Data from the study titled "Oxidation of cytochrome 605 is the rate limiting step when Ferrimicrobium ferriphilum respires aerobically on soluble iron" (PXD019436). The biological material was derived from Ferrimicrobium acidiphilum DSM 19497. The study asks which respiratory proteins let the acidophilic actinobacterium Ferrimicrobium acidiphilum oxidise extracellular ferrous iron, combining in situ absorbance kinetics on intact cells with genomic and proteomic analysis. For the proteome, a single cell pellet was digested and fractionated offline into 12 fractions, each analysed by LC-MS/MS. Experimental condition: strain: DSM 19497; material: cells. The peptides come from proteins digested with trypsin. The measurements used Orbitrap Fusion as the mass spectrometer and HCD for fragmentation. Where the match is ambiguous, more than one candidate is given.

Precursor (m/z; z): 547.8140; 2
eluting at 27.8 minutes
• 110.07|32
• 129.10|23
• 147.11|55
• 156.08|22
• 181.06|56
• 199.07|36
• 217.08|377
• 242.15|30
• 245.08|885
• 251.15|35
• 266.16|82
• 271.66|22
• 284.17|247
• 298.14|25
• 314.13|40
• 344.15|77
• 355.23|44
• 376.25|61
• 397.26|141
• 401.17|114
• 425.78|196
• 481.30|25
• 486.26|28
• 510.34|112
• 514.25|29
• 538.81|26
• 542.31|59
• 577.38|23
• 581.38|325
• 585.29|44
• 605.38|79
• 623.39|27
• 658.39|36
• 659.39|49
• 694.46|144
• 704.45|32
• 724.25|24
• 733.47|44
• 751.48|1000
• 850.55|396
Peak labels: imm(H) (110.07) | y1-H2O (129.10) | y1 (147.11) | a2 (217.08) | int. GLA (242.15) | b2 (245.08) | int. IH (251.15) | y2-H2O (266.16) | y2 (284.17) | b3 (344.15) | int. GLAI (355.23) | y7 2+ (376.25) | y3 (397.26) | b4 (401.17) | y8 2+ (425.78) | y9-H2O 2+ (481.30) | a5 (486.26) | y4 (510.34) | b5 (514.25) | precursor-H2O 2+ (538.81) | y5 (581.38) | b6 (585.29) | y6 (694.46) | y7 (751.48) | y8 (850.55)
Suggested sequence: DEVGLAIIHK (99%)
Mods: none
Share of listed intensity explained: 89%
Bonds covered: 8 of 9
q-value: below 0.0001
Species: Ferrimicrobium acidiphilum